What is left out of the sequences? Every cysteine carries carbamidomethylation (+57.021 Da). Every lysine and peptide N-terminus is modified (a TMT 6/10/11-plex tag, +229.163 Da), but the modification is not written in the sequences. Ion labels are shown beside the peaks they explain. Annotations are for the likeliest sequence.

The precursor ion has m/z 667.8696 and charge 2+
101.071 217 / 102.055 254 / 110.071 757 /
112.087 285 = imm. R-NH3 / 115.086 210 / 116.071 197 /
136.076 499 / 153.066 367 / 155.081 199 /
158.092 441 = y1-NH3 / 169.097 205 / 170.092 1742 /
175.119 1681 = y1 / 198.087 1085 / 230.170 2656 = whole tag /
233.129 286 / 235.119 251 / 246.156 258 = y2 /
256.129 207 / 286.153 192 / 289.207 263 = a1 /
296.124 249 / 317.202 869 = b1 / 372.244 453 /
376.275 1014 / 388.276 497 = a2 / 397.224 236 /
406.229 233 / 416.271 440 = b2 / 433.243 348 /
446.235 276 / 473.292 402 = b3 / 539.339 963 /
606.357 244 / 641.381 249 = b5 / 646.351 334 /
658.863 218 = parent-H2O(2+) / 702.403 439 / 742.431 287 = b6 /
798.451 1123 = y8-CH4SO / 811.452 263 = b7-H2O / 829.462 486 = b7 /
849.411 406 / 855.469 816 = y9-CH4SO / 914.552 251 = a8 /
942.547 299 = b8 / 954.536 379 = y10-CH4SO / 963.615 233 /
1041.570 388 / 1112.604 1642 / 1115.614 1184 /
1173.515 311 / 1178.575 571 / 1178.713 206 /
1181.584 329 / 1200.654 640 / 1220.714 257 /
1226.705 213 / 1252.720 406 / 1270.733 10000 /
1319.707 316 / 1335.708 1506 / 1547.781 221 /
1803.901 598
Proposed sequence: SVGPATSLM[Oxidation]AR [99%]
Modifications: oxidation on M9
Elemental formula: C53[13C]4H100N15[15N]O18S
Monoisotopic mass: 1333.7227 Da
Explained intensity: 28%
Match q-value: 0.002
Stretches of unproven order: P4-A5

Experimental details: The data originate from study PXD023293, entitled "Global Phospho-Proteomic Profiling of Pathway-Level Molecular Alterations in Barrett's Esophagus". Material from Homo sapiens was analysed. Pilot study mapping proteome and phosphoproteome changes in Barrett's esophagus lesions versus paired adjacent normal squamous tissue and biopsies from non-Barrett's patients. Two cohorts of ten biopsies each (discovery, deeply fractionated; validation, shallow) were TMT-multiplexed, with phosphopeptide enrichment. Recorded for this sample: material: esophageal biopsy; multiplexed: Barrett's esophagus, paired adjacent normal and non-Barrett's control biopsies. The peptides come from proteins digested with trypsin. Note that the instrument was Q Exactive HF-X. Note that fragments of known charge are reported as if singly charged.